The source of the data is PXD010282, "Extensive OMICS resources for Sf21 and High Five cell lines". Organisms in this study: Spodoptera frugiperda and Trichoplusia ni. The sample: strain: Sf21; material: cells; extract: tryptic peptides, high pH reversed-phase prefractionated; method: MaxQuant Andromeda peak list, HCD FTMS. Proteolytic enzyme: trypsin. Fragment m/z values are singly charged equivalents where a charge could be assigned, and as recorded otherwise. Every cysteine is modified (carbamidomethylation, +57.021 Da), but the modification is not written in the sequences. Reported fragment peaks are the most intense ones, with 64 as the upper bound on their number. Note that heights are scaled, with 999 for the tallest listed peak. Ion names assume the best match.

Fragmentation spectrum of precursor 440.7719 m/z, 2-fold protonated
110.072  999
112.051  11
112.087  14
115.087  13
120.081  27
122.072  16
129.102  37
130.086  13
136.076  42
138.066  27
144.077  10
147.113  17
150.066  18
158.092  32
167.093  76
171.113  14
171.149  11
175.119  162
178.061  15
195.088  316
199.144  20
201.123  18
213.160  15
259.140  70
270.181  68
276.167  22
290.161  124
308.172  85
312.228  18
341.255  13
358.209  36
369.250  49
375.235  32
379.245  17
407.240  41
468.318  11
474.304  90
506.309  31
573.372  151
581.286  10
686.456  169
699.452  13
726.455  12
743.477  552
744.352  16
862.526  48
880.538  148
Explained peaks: 110.072: immonium H, 112.087: immonium R-17, 158.092: y1-17, 167.093: a2, 171.113: internal GL, 171.149: internal VV-28, 175.119: y1, 195.088: b2, 199.144: internal VV, 201.123: internal VT, 213.160: internal LV, 259.140: y2-17, 270.181: internal GLV, 276.167: y2, 290.161: b3-18, 308.172: b3, 312.228: internal LVV, 358.209: y3-17, 369.250: internal GLVV, 375.235: y3, 379.245: a4, 407.240: b4, 474.304: y4, 506.309: b5, 573.372: y5, 686.456: y6, 726.455: y7-17, 743.477: y7, 880.538: p
Match: HGLVVVTR
Confidence: high, 99%
Modified residues: none
Elemental formula: C39H69N13O10
Mass error: +0.2 ppm
Explained intensity: 90%
Backbone bonds with an ion: 7 of 7
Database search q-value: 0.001
Neutral mass: 879.529 Da
Order taken from the database: none